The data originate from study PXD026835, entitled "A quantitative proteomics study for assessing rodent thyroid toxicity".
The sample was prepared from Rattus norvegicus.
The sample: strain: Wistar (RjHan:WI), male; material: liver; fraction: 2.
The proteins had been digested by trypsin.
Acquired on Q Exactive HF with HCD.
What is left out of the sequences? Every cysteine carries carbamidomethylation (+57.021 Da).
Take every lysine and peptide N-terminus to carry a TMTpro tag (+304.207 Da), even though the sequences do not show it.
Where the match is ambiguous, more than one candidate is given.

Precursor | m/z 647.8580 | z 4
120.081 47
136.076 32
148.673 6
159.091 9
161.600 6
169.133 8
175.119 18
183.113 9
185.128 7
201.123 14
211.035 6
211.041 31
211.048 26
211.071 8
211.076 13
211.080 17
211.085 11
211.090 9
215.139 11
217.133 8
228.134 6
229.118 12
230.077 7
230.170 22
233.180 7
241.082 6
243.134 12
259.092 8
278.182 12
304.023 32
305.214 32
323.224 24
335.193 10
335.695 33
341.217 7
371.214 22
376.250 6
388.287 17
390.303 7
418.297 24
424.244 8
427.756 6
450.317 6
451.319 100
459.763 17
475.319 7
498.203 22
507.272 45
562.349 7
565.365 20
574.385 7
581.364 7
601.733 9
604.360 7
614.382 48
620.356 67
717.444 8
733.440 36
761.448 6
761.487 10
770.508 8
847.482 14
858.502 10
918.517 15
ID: SDLLNALEEVIDNPFYK
Probability correct: 99%
Modified residues: only the fixed ones | Formula: C106[13C]14H188N22[15N]4O36 | Calculated mass: 2587.4031 Da | Precursor error: -0.1 ppm | Share of listed intensity explained: 42% | From protein: UDP-glucuronosyltransferase 2B15 (Ugt2b15, P36511) | Taxon: Rattus norvegicus | Neutral mass: 2587.403 Da
Marked peaks:
451.319	y1
614.382	y2
761.448	y3
858.502	y4
507.272	b2
620.356	b3
733.440	b4
847.482	b5
918.517	b6
341.217	internal LLN
120.081	imm(F)
136.076	imm(Y)
305.214	cleaved tag